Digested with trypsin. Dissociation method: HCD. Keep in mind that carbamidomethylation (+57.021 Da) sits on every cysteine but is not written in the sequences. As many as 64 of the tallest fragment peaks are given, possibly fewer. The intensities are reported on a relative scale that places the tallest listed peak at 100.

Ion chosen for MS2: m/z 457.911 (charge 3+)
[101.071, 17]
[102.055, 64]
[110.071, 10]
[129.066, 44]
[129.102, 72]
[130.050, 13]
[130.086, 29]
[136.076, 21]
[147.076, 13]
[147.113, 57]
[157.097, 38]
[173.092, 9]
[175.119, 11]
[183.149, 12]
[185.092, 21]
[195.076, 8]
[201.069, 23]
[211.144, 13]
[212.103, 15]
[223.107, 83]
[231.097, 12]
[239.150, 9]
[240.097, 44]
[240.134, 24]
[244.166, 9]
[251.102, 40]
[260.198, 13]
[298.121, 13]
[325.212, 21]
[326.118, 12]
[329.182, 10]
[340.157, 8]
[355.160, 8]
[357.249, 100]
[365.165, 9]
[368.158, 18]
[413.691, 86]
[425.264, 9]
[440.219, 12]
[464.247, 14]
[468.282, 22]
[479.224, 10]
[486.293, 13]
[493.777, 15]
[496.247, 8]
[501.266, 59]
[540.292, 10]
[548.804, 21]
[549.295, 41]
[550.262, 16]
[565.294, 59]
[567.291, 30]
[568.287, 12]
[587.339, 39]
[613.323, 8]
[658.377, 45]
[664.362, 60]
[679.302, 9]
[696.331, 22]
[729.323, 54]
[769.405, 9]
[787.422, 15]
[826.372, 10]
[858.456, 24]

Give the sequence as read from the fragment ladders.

The 3+ precursor ion, m/z 457.911, has neutral mass 1370.711 Da.

The y series is read from the C-terminus and starts from water plus a proton (19.018):
y1 147.113: +128.095 = K
y2 260.198: +113.085 = L/I
y3 357.249: +97.051 = P
y4 486.293: +129.044 = E
y5 587.339: +101.046 = T
y6 658.377: +71.038 = A
y7 787.422: +129.045 = E
y8 858.456: +71.034 = A
Last y ion to MH+: 513.26 = a gap, not read here

That gives {513.26}AEATEPLK; these steps do not settle the rest. Any L could be I.

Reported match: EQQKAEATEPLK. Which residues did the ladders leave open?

513.26 Da is EQQK, whose residues add up to 513.255.
Whole peptide: calculated 1370.704 Da, measured 1370.711.

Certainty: 99%
Peak identities:
m/z 101.071: imm(Q)
m/z 102.055: a1
m/z 129.102: y1-H2O
m/z 130.086: y1-NH3
m/z 147.113: y1
m/z 240.097: b2-H2O
m/z 260.198: y2
m/z 329.182: int(KAE)
m/z 357.249: y3
m/z 368.158: b3-H2O
m/z 468.282: y4-H2O
m/z 486.293: y4
m/z 493.777: y9++
m/z 496.247: b4-H2O
m/z 548.804: y10-H2O++
m/z 549.295: y10-NH3++
m/z 567.291: b5-H2O
m/z 587.339: y5
m/z 613.323: y11-NH3++
m/z 658.377: y6
m/z 696.331: b6-H2O
m/z 769.405: y7-H2O
m/z 787.422: y7
m/z 858.456: y8